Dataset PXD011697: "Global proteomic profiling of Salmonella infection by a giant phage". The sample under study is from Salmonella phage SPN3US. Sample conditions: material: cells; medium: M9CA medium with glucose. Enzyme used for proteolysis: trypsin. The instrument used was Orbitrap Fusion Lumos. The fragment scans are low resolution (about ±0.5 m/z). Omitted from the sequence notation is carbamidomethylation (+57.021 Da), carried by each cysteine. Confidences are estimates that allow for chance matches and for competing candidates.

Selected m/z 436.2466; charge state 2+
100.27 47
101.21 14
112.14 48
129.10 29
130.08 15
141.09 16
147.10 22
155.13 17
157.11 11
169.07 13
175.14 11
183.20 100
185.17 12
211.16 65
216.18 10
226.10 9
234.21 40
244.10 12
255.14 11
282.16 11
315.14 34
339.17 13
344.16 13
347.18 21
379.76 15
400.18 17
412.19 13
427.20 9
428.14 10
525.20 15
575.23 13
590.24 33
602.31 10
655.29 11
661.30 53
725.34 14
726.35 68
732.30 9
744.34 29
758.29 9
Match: [Delta:H(2)C(2)]-IAAGADISK
Confidence in the match: fairly high, 85%
Competing matches: none
Modifications: an acetaldehyde adduct on the N-terminus | Mass error: -2.8 ppm | Explained intensity: 52% | Bond coverage: 7 of 8
Fragment ions: 112.14 (a1); 129.10 (y1-H2O); 147.10 (y1); 183.20 (a2); 211.16 (b2); 234.21 (y2); 282.16 (b3); 339.17 (b4); 347.18 (y3); 427.20 (precursor-H2O++); 525.20 (b6); 590.24 (y6); 661.30 (y7); 725.34 (b8); 732.30 (y8)